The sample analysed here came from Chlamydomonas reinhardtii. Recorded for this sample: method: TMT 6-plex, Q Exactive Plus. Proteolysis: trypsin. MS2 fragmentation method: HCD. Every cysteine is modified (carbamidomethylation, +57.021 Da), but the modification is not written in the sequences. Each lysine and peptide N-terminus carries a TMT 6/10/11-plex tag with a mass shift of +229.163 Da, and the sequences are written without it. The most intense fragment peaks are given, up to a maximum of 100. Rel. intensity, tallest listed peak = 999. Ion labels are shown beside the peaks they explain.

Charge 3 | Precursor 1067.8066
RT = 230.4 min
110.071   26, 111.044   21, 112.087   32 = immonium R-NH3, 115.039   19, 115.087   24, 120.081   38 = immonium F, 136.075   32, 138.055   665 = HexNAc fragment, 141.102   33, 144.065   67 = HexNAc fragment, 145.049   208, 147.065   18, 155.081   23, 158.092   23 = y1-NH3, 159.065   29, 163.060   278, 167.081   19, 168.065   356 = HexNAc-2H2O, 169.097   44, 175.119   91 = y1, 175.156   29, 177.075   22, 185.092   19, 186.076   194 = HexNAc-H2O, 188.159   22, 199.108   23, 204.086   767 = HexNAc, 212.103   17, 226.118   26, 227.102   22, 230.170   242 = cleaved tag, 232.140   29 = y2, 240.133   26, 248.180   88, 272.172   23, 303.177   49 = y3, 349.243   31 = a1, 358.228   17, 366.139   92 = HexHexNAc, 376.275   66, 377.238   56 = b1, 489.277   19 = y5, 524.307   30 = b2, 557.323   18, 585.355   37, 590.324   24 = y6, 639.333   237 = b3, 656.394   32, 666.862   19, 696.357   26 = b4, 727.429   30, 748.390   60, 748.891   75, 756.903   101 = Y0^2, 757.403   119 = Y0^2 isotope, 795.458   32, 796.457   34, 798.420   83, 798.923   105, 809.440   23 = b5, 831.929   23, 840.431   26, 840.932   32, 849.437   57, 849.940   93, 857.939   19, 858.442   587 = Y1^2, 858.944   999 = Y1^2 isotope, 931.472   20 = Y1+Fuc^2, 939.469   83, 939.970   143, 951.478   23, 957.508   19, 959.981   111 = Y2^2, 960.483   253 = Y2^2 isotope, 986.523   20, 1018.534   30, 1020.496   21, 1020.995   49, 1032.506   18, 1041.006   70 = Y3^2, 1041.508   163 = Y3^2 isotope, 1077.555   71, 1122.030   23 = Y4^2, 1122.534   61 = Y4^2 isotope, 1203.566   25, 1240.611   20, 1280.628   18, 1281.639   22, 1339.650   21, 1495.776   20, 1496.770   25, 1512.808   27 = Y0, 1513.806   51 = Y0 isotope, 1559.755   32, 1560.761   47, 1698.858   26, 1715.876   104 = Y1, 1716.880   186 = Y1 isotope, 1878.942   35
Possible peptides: {"FFDGLN[Glycan:HexNAc2Hex7Fuc1]TSVAGR picked at isotope +2": "strong"}
Modifications: an N-glycan of composition HexNAc2Hex7Fuc1 on N6 | Chemical formula: C129[13C]4H212N19[15N]O69 | Monoisotopic mass: 3198.3800 Da | Explained intensity: 69% | Neutral mass: 3200.398 Da (M+2 peak) | Stretches of unproven order: S8-V9